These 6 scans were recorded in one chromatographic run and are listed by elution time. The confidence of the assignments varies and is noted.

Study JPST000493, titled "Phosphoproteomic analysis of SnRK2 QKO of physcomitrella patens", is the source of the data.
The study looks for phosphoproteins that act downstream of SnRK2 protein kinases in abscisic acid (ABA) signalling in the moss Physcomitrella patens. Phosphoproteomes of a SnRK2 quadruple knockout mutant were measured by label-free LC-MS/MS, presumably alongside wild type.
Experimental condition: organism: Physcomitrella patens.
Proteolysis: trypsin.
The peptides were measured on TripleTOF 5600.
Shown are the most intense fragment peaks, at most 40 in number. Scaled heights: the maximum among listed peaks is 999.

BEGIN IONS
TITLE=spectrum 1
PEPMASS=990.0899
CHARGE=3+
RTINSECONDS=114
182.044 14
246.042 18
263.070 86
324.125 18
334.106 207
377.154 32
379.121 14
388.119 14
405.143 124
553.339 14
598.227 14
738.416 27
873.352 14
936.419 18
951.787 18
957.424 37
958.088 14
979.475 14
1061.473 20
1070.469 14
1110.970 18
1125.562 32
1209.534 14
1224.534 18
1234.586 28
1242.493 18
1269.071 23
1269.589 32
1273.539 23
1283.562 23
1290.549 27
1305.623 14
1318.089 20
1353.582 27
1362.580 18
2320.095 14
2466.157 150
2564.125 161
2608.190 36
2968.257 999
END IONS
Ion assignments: {"553.339": "y5", "738.416": "y7", "1125.562": "y10", "2564.125": "y23", "1318.089": "y24^2", "1353.582": "y25^2", "263.070": "b2", "334.106": "b3", "405.143": "b4", "1290.549": "b12", "979.475": "y9-NH3", "2466.157": "y23-H3PO4", "1273.539": "y23-H2O^2", "1269.071": "y24-H3PO4^2", "2608.190": "y25-H3PO4", "873.352": "b17-H3PO4^2", "1362.580": "b26-H3PO4^2", "957.424": "precursor-H3PO4^3", "2968.257": "precursor"}
Putative IDs:
* DM[+15.9949]AAPTESEARDES[+79.9663]ASVEEENAHAVVK (outside chance)
* DM[+15.9949]AAPTESEARDESAS[+79.9663]VEEENAHAVVK (outside chance)
* DM[+15.9949]AAPTES[+79.9663]EARDESASVEEENAHAVVK (outside chance)
* DM[+15.9949]AAPT[+79.9663]ESEARDESASVEEENAHAVVK (outside chance)
The peaks do not settle the modification site.

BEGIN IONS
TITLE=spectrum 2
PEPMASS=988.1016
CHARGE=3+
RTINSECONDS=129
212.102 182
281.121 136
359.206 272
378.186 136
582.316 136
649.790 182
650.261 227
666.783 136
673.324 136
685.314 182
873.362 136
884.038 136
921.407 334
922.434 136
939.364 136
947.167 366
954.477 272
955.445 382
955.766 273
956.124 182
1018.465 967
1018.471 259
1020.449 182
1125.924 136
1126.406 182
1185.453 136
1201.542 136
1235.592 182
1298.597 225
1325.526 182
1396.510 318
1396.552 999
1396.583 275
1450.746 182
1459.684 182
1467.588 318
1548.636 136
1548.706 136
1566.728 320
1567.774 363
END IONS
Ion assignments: {"359.206": "y3", "921.407": "y9", "1018.465": "y10", "1185.453": "y11", "650.261": "y12^2", "1396.552": "y13", "1467.588": "y14", "1566.728": "b15", "673.324": "y7-CH4SO", "1201.542": "y12-H3PO4", "1298.597": "y13-H3PO4", "649.790": "y13-H3PO4^2", "685.314": "y14-H3PO4^2", "1548.706": "b15-H2O", "955.445": "precursor-H3PO4^3", "212.102": "int(PN)"}
Putative IDs:
* IS[+79.9663]LPSSKPTSQSTTAPNS[+79.9663]PPSSGSM[+15.9949]PSR (outside chance)
* ISLPS[+79.9663]SKPTSQSTTAPNS[+79.9663]PPSSGSM[+15.9949]PSR (outside chance)
* ISLPSS[+79.9663]KPTSQSTTAPNS[+79.9663]PPSSGSM[+15.9949]PSR (outside chance)
* ISLPSSKPTS[+79.9663]QSTTAPNS[+79.9663]PPSSGSM[+15.9949]PSR (outside chance)
The peaks do not settle the modification site.

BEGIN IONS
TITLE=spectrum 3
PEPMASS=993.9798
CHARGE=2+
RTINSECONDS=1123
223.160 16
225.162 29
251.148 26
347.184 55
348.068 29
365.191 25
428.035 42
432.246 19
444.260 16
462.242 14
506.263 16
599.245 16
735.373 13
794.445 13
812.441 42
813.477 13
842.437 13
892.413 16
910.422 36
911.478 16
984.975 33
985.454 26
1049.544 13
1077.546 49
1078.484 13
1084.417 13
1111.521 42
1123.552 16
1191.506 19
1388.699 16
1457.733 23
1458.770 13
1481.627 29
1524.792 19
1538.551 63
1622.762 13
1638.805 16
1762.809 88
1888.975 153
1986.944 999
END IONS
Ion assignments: {"432.246": "y4", "599.245": "y5", "910.422": "y8", "1123.552": "y10", "1622.762": "y15", "251.148": "b2", "365.191": "b3", "462.242": "b4", "735.373": "b7", "1077.546": "b10", "1388.699": "b13", "812.441": "y8-H3PO4", "892.413": "y8-H2O", "1524.792": "y15-H3PO4", "1638.805": "y16-H3PO4", "347.184": "b3-H2O", "1457.733": "b14-H3PO4", "984.975": "precursor-H2O^2", "985.454": "precursor-NH3^2", "1986.944": "precursor"}
Putative IDs:
* HLNPSSVENVPTLS[+79.9663]PTSK (probable)
Mods: phosphorylation on S14
Monoisotopic mass: 1985.9459 Da

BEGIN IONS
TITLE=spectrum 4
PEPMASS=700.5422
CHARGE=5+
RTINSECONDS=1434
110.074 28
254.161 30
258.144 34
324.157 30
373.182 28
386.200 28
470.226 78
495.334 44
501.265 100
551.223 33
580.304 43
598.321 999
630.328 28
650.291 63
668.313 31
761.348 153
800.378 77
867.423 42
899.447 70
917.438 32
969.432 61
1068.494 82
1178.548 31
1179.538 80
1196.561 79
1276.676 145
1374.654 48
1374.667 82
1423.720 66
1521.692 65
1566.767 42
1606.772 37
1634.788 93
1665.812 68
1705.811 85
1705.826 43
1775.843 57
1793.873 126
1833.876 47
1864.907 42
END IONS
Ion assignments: {"501.265": "y4", "598.321": "y5", "800.378": "y7", "899.447": "y8", "1665.812": "y15", "1793.873": "y16", "1864.907": "y17", "254.161": "b2", "495.334": "b4", "1374.654": "b12", "1521.692": "b13", "761.348": "b13^2", "1634.788": "b14", "1705.811": "b15", "1833.876": "b16", "917.438": "b16^2", "867.423": "b23^3", "258.144": "y2-NH3", "386.200": "y3-H2O", "580.304": "y5-H2O", "1775.843": "y16-H2O", "1276.676": "b12-H3PO4", "1423.720": "b13-H3PO4", "1606.772": "a14", "324.157": "int(PPE)", "110.074": "imm H"}
Putative IDs:
* RPLKPSRS[+79.9663]DAADM[+15.9949]LAQVESNHTVVSDPPEQK (uncertain)
* RPLKPS[+79.9663]RSDAADM[+15.9949]LAQVESNHTVVSDPPEQK (uncertain)
The peaks do not settle the modification site.

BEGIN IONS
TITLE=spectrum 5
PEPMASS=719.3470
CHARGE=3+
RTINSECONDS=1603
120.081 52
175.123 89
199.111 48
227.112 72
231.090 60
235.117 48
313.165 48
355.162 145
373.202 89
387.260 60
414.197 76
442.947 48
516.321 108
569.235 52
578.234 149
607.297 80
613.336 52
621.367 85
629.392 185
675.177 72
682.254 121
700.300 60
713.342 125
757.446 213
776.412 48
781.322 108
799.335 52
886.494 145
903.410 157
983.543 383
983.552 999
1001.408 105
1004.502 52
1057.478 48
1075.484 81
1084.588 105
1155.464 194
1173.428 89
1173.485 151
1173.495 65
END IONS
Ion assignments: {"516.321": "y4", "629.392": "y5", "757.446": "y6", "886.494": "y7", "983.552": "y8", "1084.588": "y9", "799.335": "b7", "1001.408": "b9", "1173.485": "b11", "700.300": "b13^2", "227.112": "b2-NH3", "313.165": "b3-H3PO4", "682.254": "b6-H2O", "781.322": "b7-H2O", "903.410": "b9-H3PO4", "1075.484": "b11-H3PO4", "1155.464": "b11-H2O", "578.234": "b11-H2O^2", "713.342": "precursor-H2O^3", "355.162": "int(PEQ)"}
Putative IDs:
* SRS[+79.9663]TTSVSDATPEQIEIVR (uncertain)
* S[+79.9663]RSTTSVSDATPEQIEIVR (outside chance)
* SRST[+79.9663]TSVSDATPEQIEIVR (outside chance)
* SRSTT[+79.9663]SVSDATPEQIEIVR (outside chance)
The peaks do not settle the modification site.

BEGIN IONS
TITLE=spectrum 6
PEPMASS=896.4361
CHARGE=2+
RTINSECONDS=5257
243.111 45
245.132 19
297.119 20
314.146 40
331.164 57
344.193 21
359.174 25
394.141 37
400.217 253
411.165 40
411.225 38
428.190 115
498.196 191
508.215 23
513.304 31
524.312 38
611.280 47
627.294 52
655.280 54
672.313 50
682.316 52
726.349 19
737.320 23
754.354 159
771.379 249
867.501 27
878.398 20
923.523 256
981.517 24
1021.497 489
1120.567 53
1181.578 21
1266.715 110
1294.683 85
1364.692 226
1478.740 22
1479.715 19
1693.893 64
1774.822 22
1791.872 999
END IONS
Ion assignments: {"498.196": "y4", "611.280": "y5", "682.316": "y6", "1021.497": "y9", "1120.567": "y10", "1364.692": "y12", "314.146": "b3", "428.190": "b4", "672.313": "b6", "771.379": "b7", "981.517": "b9", "1294.683": "b12", "400.217": "y4-H3PO4", "513.304": "y5-H3PO4", "923.523": "y9-H3PO4", "1266.715": "y12-H3PO4", "297.119": "b3-NH3", "411.165": "b4-NH3", "508.215": "b5-NH3", "655.280": "b6-NH3", "754.354": "b7-NH3", "1791.872": "precursor", "243.111": "int(NQ)", "359.174": "int(NPF)", "411.225": "int(PLEA)", "524.312": "int(PLEAL)"}
Putative IDs:
* ANQNPFVPLEALPSS[+79.9663]K (uncertain)
* ANQNPFVPLEALPS[+79.9663]SK (uncertain)
The peaks do not settle the modification site.